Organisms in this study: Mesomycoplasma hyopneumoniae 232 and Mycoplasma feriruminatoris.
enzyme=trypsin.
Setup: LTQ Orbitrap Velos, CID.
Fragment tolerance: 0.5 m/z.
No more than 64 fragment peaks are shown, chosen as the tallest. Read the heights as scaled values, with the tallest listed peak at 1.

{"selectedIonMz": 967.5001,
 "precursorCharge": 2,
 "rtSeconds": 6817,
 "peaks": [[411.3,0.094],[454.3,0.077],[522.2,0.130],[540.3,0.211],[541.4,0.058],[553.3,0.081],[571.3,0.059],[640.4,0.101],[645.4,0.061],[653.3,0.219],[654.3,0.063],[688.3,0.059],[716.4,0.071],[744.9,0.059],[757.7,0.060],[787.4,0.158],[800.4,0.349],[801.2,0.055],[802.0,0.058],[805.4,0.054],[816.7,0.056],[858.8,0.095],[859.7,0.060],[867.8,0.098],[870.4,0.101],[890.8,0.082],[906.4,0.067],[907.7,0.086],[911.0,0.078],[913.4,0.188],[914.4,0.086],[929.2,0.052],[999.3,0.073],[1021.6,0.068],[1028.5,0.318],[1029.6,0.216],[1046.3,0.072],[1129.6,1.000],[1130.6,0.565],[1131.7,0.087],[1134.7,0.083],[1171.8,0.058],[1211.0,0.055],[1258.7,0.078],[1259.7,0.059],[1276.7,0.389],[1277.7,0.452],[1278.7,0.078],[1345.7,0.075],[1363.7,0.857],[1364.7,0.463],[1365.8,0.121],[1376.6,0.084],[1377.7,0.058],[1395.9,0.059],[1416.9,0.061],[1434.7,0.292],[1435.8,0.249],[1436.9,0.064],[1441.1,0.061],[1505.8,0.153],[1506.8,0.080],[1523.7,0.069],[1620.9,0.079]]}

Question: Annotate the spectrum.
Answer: 540.3: y4 | 653.3: y5 +I | 800.4: y6 +F | 913.4: y7 +L | 1028.5: y8 +D | 1129.6: y9 +T | 1276.7: y10 +F | 1363.7: y11 +S | 1434.7: y12 +A | 1505.8: y13 +A | 1620.9: y14 +D | 867.8: y15²⁺ +L | 571.3: b6 | 805.4: b8 +SF | 906.4: b9 +T | 1021.6: b10 +D | 1134.7: b11 +L | 1523.7: b14 +FIE | 522.2: y4-H2O | 1258.7: y10-H2O | 1345.7: y11-H2O | 1416.9: y12-H2O | 802.0: y14-H2O²⁺ | 553.3: b6-H2O | 640.4: b7-H2O | 787.4: b8-H2O | 411.3: y3 or b4-H2O | 541.4: y4 13C | 654.3: y5 13C | 914.4: y7 13C | 1029.6: y8 13C | 1130.6: y9 13C | 1364.7: y11 13C | 1435.8: y12 13C | 1506.8: y13 13C

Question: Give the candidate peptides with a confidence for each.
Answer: VTLDAASFTDLFIETYK
Estimated probability: 90%

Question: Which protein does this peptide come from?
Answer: P95 outer membrane protein (P95, Q601C2, Mesomycoplasma hyopneumoniae), residues 767 to 783.